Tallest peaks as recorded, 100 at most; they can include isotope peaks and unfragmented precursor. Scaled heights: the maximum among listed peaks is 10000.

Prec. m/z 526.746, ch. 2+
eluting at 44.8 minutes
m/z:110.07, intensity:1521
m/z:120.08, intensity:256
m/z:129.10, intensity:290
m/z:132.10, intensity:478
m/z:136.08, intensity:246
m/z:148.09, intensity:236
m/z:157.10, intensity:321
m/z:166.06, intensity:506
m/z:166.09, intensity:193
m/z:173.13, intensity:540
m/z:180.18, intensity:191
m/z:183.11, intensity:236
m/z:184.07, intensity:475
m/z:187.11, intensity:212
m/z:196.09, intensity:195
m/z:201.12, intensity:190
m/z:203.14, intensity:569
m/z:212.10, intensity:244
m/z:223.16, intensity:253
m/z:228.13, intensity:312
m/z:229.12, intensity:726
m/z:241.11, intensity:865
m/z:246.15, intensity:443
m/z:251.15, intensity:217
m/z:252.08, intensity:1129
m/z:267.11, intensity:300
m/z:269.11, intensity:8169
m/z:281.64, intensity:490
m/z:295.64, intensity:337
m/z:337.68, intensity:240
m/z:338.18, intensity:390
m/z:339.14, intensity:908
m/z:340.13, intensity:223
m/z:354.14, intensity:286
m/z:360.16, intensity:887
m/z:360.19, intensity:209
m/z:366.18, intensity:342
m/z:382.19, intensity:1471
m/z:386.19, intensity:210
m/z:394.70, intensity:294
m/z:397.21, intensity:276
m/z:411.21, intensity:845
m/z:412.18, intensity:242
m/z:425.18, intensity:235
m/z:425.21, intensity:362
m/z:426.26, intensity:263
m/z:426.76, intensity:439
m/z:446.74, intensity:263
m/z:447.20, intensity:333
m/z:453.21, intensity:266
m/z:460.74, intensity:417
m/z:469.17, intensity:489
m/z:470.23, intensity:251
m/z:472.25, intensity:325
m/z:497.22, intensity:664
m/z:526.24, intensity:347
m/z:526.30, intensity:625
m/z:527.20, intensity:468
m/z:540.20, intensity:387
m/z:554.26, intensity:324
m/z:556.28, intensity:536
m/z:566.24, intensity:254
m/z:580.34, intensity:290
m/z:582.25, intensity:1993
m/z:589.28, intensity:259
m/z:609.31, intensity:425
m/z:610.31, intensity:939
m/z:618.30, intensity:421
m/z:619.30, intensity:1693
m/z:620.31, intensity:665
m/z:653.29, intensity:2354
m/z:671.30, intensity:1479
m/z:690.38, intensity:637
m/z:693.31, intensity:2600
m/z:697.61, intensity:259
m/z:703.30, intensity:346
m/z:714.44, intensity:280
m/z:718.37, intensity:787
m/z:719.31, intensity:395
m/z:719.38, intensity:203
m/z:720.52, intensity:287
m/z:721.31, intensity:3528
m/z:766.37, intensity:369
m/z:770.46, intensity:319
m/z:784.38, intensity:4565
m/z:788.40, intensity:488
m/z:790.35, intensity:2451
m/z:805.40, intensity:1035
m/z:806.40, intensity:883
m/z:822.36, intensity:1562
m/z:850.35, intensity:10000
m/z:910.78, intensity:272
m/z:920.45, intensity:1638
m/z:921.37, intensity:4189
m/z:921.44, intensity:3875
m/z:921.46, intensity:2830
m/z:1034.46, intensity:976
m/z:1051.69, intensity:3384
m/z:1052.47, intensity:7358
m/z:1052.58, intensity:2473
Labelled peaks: Imm-H = 110.07, y1+ = 132.10, int ID-CO = 201.12, y2+ = 203.14, int HI-CO = 223.16, int ID = 229.12, a2+ = 241.11, int HI = 251.15, int HE = 267.11, b2+ = 269.11, int DSH = 340.13, int SHE = 354.14, int HID = 366.18, b3+ = 382.19, int SHEA = 425.18, int HIDS = 453.21, int DSHE = 469.17, b4+ = 497.22, y5+ = 556.28, b5-H2O+ = 566.24, y6-H2O+ = 653.29, y6+ = 671.30, a6+ = 693.31, b6-H2O+ = 703.30, b6+ = 721.31, y7-H2O+ = 766.37, y7+ = 784.38, a7+ = 822.36, b7+ = 850.35, y8+ = 921.44
Peptide: MHIDSHEAL
Probability: 99%
Calculated monoisotopic mass: 1051.4757 Da | Share of listed intensity explained: 47% | Bond coverage: 7 of 8 | Source protein: Huntingtin (HTT, P42858) | Location: 1623-1631 | Precursor neutral mass: 1051.477 Da | Order not fixed by the main ion series: S5-H6

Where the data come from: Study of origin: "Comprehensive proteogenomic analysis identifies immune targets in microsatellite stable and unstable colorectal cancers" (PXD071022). Organism: Homo sapiens. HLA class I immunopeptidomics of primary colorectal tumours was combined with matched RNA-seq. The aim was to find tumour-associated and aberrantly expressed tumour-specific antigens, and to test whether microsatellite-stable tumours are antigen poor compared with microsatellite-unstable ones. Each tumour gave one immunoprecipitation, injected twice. Sample details: material: primary tumor tissue (colon); clinical group: colorectal adenocarcinoma; extract: HLA class I peptides (W6/32 immunoprecipitation). Protease digestion: not performed. The instrument used was Orbitrap Ascend.